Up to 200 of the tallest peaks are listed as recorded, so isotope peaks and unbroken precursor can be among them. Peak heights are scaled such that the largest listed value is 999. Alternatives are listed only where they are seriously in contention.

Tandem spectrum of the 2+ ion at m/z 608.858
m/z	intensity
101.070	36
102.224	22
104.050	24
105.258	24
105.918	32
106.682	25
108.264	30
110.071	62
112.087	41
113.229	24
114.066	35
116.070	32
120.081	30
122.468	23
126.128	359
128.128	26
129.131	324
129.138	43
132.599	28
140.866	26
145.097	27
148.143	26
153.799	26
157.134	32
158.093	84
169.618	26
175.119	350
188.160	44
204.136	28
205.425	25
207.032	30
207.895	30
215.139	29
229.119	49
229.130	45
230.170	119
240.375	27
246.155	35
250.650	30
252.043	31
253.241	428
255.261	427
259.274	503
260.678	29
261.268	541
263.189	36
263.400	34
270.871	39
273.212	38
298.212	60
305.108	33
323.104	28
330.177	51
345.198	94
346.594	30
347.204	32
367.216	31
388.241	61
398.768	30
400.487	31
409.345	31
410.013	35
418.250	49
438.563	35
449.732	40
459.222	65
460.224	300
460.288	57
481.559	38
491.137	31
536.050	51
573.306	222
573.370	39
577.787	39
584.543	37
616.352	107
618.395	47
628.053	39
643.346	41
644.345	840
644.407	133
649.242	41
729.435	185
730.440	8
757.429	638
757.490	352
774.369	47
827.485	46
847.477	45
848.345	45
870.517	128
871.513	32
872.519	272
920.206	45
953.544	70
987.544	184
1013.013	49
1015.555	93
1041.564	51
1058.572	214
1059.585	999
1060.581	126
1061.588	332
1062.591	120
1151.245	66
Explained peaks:
175.12  y1
246.16  y2
347.20  y3
460.29  y4
573.37  y5
644.41  y6
757.49  y7
872.52  y8
345.20  b1
460.22  b2
573.31  b3
644.35  b4
757.43  b5
870.52  b6
158.09  y1-NH3
229.13  y2-NH3
330.18  y3-NH3
953.54  b7-H2O
616.35  a4
729.44  a5
298.21  IAL internal
112.09  imm(R-NH3)
230.17  cleaved tag
126.13  tag reporter
128.13  tag reporter
129.13  tag reporter
129.14  tag reporter
730.44  a5 iso1
Match: [TMT6plex]-DDIALLTAR (99%)
Formula: C50[13C]4H94N13[15N]O17; Calculated mass: 1215.7026 Da; Explained intensity: 44%; Backbone bonds with an ion: 8 of 8; Source protein: Mitochondria-eating protein (MGAL_10B062351, A0A8B6E895); Residues: 205-213; Organism: Mytilus galloprovincialis; Observed mass: 1215.701 Da

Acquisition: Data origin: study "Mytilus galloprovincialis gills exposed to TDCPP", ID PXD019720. The biological source of the sample is Mytilus galloprovincialis. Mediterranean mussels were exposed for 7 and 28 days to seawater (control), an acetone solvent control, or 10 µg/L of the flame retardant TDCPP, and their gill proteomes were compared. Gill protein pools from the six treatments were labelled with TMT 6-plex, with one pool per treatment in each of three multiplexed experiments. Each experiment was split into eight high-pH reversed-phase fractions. Recorded for this sample: run type: fraction series; material: gills; mixed conditions: control, solvent control (acetone) and TDCPP 10 µg/L at 7 and 28 days; extract: high pH reversed-phase peptide fraction; fraction: fraction 3. The digest was prepared with trypsin. Instrument = LTQ Orbitrap Elite.